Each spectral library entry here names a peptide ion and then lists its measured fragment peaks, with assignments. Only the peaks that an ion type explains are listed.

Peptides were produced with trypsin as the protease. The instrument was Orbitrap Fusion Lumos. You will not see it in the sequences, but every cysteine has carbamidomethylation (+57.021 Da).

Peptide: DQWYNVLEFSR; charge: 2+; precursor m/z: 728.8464
136.076; 0.044 [imm. Y]
158.092; 0.018 [y1-NH3]
159.091; 0.378 [imm. W]
175.119; 0.080 [y1]
214.118; 0.027 [internal NV]
216.098; 0.046 [a2]
226.082; 0.090 [b2-H2O]
227.066; 0.154 [b2-NH3]
243.133; 0.023 [internal LE]
244.092; 0.740 [b2]
245.124; 0.032 [y2-NH3]
262.150; 0.087 [y2]
278.113; 0.039 [internal YN]
322.154; 0.106 [internal WY-CO]
327.203; 0.015 [internal NVL]
350.149; 0.044 [internal WY]
377.181; 0.047 [internal YNV]
392.192; 0.048 [y3-NH3]
402.175; 0.016 [a3]
409.219; 0.222 [y3]
413.145; 0.055 [b3-NH3]
430.172; 0.165 [b3]
456.246; 0.018 [internal NVLE]
464.191; 0.063 [internal WYN]
520.245; 0.043 [y4-H2O]
538.261; 0.229 [y4]
563.258; 0.022 [internal WYNV]
593.236; 0.023 [b4]
634.321; 0.019 [y5-NH3]
651.345; 0.529 [y5]
690.245; 0.019 [b5-NH3]
750.413; 0.263 [y6]
806.339; 0.029 [b6]
847.429; 0.087 [y7-NH3]
864.456; 0.837 [y7]
1009.507; 0.015 [y8-H2O]
1010.496; 0.063 [y8-NH3]
1027.518; 1.000 [y8]
1196.582; 0.053 [y9-NH3]
1213.597; 0.705 [y9]
Match confidence: 99%

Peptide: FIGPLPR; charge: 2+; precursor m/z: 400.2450
120.081; 0.472 [imm. F]
127.086; 0.028 [internal GP-CO]
155.081; 0.037 [internal GP]
158.092; 0.013 [y1-NH3]
175.119; 0.035 [y1]
233.164; 0.399 [a2]
241.657; 0.030 [y4^2+]
255.145; 0.201 [y2-NH3]
261.159; 0.036 [b2]
272.171; 0.098 [y2]
385.255; 0.036 [y3]
482.307; 0.111 [y4]
522.301; 0.072 [y5-NH3]
539.329; 1.000 [y5]
652.413; 0.094 [y6]
Match confidence: 99%